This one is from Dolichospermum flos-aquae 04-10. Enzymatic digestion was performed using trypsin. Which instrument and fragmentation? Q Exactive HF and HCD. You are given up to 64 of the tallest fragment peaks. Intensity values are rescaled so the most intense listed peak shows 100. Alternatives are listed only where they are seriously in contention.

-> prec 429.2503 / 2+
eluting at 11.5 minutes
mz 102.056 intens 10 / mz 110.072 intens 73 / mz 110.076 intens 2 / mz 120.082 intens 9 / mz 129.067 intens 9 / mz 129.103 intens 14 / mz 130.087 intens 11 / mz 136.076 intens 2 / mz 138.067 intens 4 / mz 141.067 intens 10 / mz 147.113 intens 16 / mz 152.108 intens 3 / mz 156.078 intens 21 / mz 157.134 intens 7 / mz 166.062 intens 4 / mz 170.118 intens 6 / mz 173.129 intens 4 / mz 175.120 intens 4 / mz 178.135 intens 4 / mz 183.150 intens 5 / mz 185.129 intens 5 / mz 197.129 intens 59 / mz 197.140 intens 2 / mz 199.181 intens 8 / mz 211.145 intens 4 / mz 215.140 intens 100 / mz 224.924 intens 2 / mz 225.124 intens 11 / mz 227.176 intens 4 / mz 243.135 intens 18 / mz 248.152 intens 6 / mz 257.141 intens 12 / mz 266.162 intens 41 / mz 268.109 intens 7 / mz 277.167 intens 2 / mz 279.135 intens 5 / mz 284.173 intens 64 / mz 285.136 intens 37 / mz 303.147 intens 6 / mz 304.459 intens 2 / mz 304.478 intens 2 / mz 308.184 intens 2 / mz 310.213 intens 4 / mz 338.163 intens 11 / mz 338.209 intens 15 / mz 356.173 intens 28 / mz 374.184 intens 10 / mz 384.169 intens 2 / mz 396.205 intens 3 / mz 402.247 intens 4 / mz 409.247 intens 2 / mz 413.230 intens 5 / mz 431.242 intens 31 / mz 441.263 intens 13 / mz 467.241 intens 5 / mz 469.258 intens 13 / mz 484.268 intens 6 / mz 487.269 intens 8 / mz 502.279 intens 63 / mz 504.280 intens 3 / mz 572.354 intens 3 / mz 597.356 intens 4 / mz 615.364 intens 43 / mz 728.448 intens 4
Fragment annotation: 102.056: a1, 110.072: H immonium, 120.082: F immonium, 129.103: y1-18, 130.087: y1-17, 147.113: y1, 157.134: internal LA-28, 185.129: internal LA, 199.181: internal LL-28, 215.140: a2, 225.124: b2-18, 227.176: internal LL, 243.135: b2, 257.141: internal FH-28, 266.162: y2-18, 284.173: y2, 285.136: internal FH, 308.184: y5^2, 338.209: b3-18, 356.173: internal AFH, 409.247: b4-18, 413.230: y3-18, 431.242: y3, 469.258: internal LAFH, 484.268: y4-18, 502.279: y4, 615.364: y5, 728.448: y6
Leading candidate: ELLAFHK (confident)
Chemical formula: C41H64N10O10
Precursor mass error: +6.2 ppm
Matched intensity: 73%
Cleavages seen: 6 of 6
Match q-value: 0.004
Protein match: Gas vesicle protein GvpC (gvpC, A0ACC7S114)
Organism: Dolichospermum flos-aquae
Precursor neutral mass: 856.486 Da
Order taken from the database: none